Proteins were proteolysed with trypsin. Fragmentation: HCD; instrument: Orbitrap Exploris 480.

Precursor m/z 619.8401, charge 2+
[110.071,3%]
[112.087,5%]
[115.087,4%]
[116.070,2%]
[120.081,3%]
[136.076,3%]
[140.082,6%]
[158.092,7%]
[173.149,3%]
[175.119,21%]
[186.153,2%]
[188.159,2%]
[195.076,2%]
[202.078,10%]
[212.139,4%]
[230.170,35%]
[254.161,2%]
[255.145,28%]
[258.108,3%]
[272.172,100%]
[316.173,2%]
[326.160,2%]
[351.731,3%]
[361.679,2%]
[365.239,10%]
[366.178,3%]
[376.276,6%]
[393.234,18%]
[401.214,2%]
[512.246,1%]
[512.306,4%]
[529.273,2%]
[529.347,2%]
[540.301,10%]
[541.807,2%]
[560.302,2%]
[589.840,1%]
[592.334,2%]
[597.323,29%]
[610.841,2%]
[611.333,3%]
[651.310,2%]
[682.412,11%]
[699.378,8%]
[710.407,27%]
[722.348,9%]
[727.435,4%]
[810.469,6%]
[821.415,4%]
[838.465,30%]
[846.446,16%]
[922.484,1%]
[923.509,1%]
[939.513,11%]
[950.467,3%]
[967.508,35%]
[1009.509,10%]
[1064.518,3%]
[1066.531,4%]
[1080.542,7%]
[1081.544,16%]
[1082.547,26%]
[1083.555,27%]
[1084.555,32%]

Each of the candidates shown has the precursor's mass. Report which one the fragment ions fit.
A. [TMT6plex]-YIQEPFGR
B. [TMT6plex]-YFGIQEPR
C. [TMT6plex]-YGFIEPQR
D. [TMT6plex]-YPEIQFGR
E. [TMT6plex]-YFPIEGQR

B
Per candidate, the matched b and y ions number 3 for A, 12 for B, 6 for C, 3 for D and 5 for E.

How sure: 0.99
Assigned peaks: {"immonium R-NH3": 112.087, "immonium F": 120.081, "immonium Y": 136.076, "y1-NH3": 158.092, "y1": 175.119, "intact tag": 230.170, "y2-H2O": 254.161, "y2-NH3": 255.145, "internal QE": 258.108, "y2": 272.172, "a1": 365.239, "b1": 393.234, "y3": 401.214, "y4-NH3": 512.246, "a2": 512.306, "y4": 529.273, "b2": 540.301, "b3": 597.323, "a4": 682.412, "y6": 699.378, "b4": 710.407, "a5": 810.469, "b5": 838.465, "y7": 846.446, "a6": 939.513, "b6": 967.508}